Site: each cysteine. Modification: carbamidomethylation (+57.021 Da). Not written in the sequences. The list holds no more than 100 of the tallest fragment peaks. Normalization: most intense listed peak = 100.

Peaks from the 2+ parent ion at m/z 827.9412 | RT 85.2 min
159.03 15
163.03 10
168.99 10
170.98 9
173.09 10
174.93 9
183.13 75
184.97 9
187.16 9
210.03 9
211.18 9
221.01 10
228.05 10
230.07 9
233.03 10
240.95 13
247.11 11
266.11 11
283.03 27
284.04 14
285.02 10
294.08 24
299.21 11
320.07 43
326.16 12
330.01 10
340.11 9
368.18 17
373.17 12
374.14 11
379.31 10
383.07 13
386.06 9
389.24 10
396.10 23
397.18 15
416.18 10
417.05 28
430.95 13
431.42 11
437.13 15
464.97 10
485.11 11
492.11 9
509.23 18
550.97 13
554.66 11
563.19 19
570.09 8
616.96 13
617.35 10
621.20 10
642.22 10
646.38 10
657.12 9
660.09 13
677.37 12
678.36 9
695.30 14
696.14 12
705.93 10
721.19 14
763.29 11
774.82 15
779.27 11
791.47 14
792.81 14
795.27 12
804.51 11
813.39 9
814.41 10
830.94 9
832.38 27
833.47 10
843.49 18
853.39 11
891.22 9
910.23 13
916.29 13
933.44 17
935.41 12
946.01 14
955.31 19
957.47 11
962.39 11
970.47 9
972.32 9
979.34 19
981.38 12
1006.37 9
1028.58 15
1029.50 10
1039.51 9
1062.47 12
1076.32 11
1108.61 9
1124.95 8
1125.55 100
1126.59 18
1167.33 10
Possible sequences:
#1 DGFPIPANIIWHFK: very high, 99%
Modified residues: none
Formula: C82H115N19O18
Error: +0.7 ppm
Bond coverage: 9 of 13
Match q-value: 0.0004
Precursor neutral mass: 1653.868 Da
Fragment assignments:
159.03 immonium W
173.09 b2
294.08 y2
320.07 b3
417.05 b4
617.35 y4
795.27 b8-NH3
843.49 y6
957.47 y7
1028.58 y8
1029.50 y8 isotope
1125.55 y9
1126.59 y9 isotope

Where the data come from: Proteins were subjected to digestion with trypsin. Fragmentation was done with HCD. Fragment tolerance: 0.5 m/z.